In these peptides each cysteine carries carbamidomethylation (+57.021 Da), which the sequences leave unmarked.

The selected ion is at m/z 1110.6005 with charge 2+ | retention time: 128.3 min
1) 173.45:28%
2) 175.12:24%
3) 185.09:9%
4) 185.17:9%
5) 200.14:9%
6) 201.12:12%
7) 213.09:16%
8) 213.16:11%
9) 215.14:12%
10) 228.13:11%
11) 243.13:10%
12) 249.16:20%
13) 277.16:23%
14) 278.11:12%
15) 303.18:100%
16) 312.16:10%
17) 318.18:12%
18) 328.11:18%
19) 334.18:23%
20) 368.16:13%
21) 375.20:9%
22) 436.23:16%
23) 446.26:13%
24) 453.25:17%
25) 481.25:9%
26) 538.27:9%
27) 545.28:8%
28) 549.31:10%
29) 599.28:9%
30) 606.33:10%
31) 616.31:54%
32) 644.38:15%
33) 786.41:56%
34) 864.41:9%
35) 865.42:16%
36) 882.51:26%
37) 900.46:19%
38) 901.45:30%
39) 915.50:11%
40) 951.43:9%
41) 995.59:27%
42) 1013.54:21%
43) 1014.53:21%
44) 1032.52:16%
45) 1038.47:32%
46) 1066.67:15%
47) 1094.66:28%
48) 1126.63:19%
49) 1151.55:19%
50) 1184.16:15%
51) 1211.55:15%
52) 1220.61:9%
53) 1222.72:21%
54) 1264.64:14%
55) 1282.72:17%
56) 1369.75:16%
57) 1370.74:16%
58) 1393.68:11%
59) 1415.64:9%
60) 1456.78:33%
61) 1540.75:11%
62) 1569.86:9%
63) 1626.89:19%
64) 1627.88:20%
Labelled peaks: 175.12: y1 | 185.17: int VI-CO | 200.14: int LN-CO | 201.12: int LS | 213.16: int VI | 228.13: int LN | 249.16: a2 | 277.16: b2 | 303.18: y2 | 318.18: int GFL | 334.18: b3 | 368.16: int YGF | 375.20: int GFLG | 453.25: a4 | 481.25: b4 | 599.28: y5-NH3 | 616.31: y5 | 786.41: y7 | 900.46: y8 | 1013.54: y9 | 1126.63: y10 | 1282.72: y12 | 1369.75: y13 | 1370.74: y13 M+1 | 1456.78: y14 | 1569.86: y15 | 1626.89: y16 | 1627.88: y16 M+1
Possible identities:
- LYGFLGLSSGVILNGLPTDQR, 0.99
Mods: none | Molecular formula: C101H162N26O30 | Monoisotopic mass: 2219.1950 Da | Share of listed intensity explained: 52% | Bond coverage: 15 of 20 | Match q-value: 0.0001 | Protein: Protein translocase subunit SecA (secA, Q8RI93) | Species: Fusobacterium nucleatum | Measured neutral mass: 2219.186 Da | Stretches of unproven order: L1-Y2, G10-V11, G15-L16, P17-D19

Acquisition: Sample source (organism): Fusobacterium nucleatum subsp. nucleatum ATCC 23726. Sample details: strain: ATCC 23726; material: cells; genome: NZ_CP028109.1. Enzyme: trypsin. How were the spectra acquired? On Orbitrap Fusion, using HCD.